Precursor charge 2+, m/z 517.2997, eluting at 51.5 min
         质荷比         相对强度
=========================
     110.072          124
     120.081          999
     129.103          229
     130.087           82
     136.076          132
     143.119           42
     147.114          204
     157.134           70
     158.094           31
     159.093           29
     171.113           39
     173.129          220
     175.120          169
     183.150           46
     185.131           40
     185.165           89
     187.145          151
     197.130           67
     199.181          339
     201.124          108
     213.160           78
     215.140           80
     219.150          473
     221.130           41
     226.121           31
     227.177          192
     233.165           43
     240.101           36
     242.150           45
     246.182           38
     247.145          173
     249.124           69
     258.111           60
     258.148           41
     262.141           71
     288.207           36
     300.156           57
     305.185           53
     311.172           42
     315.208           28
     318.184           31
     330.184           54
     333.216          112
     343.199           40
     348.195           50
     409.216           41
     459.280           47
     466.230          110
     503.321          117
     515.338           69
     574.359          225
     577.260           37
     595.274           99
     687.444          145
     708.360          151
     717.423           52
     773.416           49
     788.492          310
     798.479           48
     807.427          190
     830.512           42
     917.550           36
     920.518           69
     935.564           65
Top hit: ILVLEGFDK (prob. 99%)
Modifications: none | Molecular formula: C49H80N10O14 | Monoisotopic mass: 1032.5855 Da | Error: -0.7 ppm | Bonds covered: 7 of 8
Peaks accounted for: 120.081 -> imm F; 129.103 -> y1-H2O; 130.087 -> y1-NH3; 147.114 -> y1; 199.181 -> a2; 227.177 -> b2; 262.141 -> y2; 300.156 -> int(LEG); 466.230 -> y4; 577.260 -> y5-H2O; 595.274 -> y5; 708.360 -> y6; 807.427 -> y7; 920.518 -> y8
Likely interfering peptide: VFTLAGLSVK [z=2] - 246.182 -> y2; 247.145 -> b2; 333.216 -> y3; 348.195 -> b3; 503.321 -> y5; 574.359 -> y6; 687.444 -> y7; 788.492 -> y8; 935.564 -> y9

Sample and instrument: Digestion was done with trypsin. Precursor fragmentation: HCD.